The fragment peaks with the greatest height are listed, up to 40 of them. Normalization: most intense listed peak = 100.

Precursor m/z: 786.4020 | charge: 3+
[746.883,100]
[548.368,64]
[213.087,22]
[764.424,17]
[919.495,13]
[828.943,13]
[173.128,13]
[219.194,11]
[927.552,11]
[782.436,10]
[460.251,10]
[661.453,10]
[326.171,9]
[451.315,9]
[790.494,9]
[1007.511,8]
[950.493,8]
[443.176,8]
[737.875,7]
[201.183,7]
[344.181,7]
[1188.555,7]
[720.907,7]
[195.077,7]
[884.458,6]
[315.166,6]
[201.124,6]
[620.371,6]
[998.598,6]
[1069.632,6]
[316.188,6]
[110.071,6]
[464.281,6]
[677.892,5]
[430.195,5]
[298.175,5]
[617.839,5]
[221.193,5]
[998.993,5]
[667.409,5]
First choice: (ac)-TSLNDQESSNGLAAHEIPK(itraq8), 0.99
Formula: C92[13C]7H161N28[15N]O37
Calculated monoisotopic mass: 2356.1813 Da
Precursor mass error: +1.2 ppm
Bond coverage: 13 of 18
Species: Phaeodactylum tricornutum
Precursor neutral mass: 2356.184 Da
Residues whose order the peaks leave open: T1-L3, D5-Q6, S9-N10, G11-L12
Annotation: imm(H) (110.07), int. SL-CO (173.13), int. SL (201.12), b2-H2O+ (213.09), int. SLN (315.17), a3+ (316.19), b3-H2O+ (326.17), b3+ (344.18), int. SLND (430.20), y1+ (451.32), y5++ (464.28), y2+ (548.37), y9++ (620.37), y3+ (661.45), y11++ (720.91), y12++ (764.42), y4+ (790.49), y13++ (828.94), y14-NH3++ (884.46), y5+ (927.55), y15++ (950.49), y6+ (998.60), y16-NH3++ (998.99), y16++ (1007.51), y7+ (1069.63)

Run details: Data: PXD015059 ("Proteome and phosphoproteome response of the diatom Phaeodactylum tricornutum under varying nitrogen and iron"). The sample comes from Phaeodactylum tricornutum. Sample details: material: cells. Protein digestion was performed with trypsin. Data acquired on LTQ Orbitrap Velos.